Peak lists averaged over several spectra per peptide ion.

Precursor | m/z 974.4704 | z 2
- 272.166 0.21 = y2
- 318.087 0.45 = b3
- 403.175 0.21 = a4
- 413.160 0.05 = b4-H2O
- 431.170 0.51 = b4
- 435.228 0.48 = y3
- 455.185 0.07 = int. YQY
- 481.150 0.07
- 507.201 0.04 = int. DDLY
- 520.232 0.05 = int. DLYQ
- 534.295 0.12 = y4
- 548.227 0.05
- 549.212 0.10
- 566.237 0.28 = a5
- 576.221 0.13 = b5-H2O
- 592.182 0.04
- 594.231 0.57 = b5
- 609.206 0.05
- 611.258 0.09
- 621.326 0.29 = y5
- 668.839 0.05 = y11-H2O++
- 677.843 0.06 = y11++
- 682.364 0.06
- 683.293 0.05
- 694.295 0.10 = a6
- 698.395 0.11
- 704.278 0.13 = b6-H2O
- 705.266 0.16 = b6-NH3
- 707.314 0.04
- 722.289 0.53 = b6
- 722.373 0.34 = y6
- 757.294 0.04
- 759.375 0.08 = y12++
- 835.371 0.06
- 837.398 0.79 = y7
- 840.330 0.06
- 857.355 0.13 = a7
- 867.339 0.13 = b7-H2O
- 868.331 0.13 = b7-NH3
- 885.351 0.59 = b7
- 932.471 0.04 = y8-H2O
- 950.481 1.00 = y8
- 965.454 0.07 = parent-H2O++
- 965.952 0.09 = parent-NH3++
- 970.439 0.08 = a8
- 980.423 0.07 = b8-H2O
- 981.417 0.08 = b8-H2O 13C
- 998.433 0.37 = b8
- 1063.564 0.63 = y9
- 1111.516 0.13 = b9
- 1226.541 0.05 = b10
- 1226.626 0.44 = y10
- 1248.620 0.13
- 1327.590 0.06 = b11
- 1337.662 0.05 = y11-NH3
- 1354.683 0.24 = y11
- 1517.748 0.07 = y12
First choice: SDDLYQYILDTSVYPR (almost certain)
Mods: none; Molecular formula: C88H130N20O30; Matched intensity: 91%; Bond coverage: 12 of 15; Order not fixed by the main ion series: S1-D3, P15-R16

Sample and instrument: Material from Zea mays was analysed. For these spectra the fragmentation method was CID.